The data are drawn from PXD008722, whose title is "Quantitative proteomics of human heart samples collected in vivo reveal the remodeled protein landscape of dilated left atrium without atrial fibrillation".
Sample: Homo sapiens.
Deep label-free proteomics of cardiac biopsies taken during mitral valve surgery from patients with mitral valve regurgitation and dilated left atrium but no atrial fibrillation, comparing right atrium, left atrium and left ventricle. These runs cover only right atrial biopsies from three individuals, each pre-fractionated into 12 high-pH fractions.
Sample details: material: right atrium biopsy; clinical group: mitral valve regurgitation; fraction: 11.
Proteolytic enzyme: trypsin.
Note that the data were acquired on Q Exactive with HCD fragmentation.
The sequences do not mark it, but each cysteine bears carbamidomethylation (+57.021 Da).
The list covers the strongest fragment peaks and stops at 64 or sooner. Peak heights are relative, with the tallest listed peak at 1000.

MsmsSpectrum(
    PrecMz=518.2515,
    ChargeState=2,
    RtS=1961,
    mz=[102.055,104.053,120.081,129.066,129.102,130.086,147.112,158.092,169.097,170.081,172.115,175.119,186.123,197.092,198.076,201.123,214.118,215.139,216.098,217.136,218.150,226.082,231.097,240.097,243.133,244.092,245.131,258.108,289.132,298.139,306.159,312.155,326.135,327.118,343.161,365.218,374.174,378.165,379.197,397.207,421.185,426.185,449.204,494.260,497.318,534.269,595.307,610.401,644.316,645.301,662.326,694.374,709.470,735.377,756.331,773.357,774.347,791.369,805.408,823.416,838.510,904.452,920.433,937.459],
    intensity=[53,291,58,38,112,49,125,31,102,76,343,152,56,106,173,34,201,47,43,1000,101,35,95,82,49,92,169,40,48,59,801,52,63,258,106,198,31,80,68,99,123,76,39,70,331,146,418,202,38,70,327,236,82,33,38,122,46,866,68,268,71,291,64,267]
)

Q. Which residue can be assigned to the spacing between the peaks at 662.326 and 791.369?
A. A residue mass of 129.043, that of glutamate (E), matches the observed gap of 129.043.

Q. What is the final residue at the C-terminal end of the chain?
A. Arginine, written R.

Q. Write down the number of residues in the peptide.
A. 8 residues in total.

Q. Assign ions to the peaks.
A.
mz,ion
175.119,y1
306.159,y2
421.185,y3
534.269,y4
662.326,y5
791.369,y6
904.452,y7
245.131,b2
374.174,b3
158.092,y1-NH3
289.132,y2-NH3
644.316,y5-H2O
645.301,y5-NH3
773.357,y6-H2O
774.347,y6-NH3
217.136,a2
215.139,LE-CO internal
240.097,EQ-H2O internal
243.133,LE internal
258.108,EQ internal
102.055,Imm-E
104.053,Imm-M

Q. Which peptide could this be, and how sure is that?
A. MLEQLDMR
Probability: 99%

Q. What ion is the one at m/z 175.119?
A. At m/z 175.119: y1, corresponding to the last residue (R), charge 1+.

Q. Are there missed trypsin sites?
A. The peptide contains none.